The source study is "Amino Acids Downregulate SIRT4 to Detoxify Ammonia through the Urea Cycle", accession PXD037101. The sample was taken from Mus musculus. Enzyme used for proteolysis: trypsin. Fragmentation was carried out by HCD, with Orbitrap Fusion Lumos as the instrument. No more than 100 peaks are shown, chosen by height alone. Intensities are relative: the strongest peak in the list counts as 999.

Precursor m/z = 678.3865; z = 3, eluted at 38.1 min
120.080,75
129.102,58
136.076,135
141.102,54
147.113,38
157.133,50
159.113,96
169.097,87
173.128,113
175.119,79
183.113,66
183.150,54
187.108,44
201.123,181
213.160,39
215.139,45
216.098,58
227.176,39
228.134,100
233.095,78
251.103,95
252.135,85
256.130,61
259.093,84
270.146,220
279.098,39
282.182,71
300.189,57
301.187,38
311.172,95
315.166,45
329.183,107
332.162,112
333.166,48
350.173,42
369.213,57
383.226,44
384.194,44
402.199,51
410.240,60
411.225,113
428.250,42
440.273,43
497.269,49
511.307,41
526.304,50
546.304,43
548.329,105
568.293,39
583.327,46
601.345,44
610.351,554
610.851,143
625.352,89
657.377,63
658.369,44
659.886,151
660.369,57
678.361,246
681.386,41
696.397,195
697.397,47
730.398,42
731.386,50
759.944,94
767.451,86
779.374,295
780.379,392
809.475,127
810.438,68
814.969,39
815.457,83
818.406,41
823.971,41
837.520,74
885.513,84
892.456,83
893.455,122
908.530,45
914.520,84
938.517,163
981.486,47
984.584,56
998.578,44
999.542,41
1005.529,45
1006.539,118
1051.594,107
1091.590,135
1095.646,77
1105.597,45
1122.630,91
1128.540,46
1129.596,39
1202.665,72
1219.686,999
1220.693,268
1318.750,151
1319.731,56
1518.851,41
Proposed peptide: ISSVQSIVPALEIANAHRK
Probability: 99%
PTMs: none | Elemental formula: C89H153N27O27 | Error: -2.6 ppm | Cleavages seen: 14 of 18 | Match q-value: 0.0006 | Source protein: 60 kDa heat shock protein, mitochondrial (Hspd1, P63038) | Position in protein: 251-269 | Organism: Mus musculus | Residues the ladder does not order: I1-S2, S3-V4, S6-I7, H17-R18
Fragment ions:
129.102 y1-18
141.102 PA-28 internal
147.113 y1
159.113 SV-28 internal
169.097 PA internal
173.128 a2
183.113 b2-18
187.108 SV internal
201.123 b2
213.160 IV internal
216.098 QS internal
228.134 VQ internal
270.146 b3-18
282.182 PAL internal
311.172 QSI-18 internal
315.166 SVQ internal
329.183 QSI internal
369.213 b4-18
402.199 SSVQ internal
411.225 PALE internal
428.250 VQSI internal
440.273 y3
497.269 b5-18
511.307 y4
526.304 y9^2+
601.345 y11-18^2+
610.351 y11^2+
610.851 y11^2+ isotope
625.352 y5
659.886 y12^2+
696.397 y6
697.397 y6 isotope
759.944 y14^2+
809.475 y7
814.969 y15-18^2+
815.457 y15-17^2+
823.971 y15^2+
938.517 y8
1051.594 y9
1095.646 b11
1105.597 y10-17
1122.630 y10
1202.665 y11-17
1219.686 y11
1220.693 y11 isotope
1318.750 y12
1319.731 b13-18
1518.851 y14